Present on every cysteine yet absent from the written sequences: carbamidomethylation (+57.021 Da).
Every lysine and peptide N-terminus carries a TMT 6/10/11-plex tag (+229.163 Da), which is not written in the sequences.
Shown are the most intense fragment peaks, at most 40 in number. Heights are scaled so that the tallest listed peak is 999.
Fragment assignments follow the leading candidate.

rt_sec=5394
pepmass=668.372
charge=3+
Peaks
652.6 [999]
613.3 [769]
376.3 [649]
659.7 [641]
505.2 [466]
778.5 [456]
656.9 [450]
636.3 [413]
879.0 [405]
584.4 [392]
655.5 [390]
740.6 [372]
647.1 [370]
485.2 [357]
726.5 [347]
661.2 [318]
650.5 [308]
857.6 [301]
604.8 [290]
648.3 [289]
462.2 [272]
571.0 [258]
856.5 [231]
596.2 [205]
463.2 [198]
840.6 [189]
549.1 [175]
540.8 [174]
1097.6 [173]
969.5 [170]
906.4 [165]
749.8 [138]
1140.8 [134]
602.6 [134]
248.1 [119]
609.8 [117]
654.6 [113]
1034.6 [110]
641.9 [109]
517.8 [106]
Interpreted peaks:
376.3 → y1+
505.2 → y2+
778.5 → y4+
906.4 → y5+
1034.6 → y6+
517.8 → y6++
584.4 → b4+
655.5 → b5+
726.5 → b6+
840.6 → b7+
969.5 → b8+
1097.6 → b9+
613.3 → b10++
749.8 → b12++
485.2 → b8++ or b3+
Proposed peptide: AALVAANEQQLCEK
Estimated confidence: confident, 99%
Modifications: only the fixed ones; Monoisotopic mass: 2002.0923 Da; Share of listed intensity explained: 40%; Cleavages seen: 9 of 13; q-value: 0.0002; From protein: Narbonolide/10-deoxymethynolide synthase PikA1 (PAPYR_8948, A0ABQ8U9J5); Taxon: Paratrimastix pyriformis; Observed mass: 2002.094 Da

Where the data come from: Sample origin: Paratrimastix pyriformis. The sample: material: cells; tmt channels: differential centrifugation subcellular fractions (LOPIT). Proteins were digested with trypsin. Mass spectrometer Orbitrap Fusion, fragmentation CID. Fragment masses are of low resolution, good to about 0.5 m/z.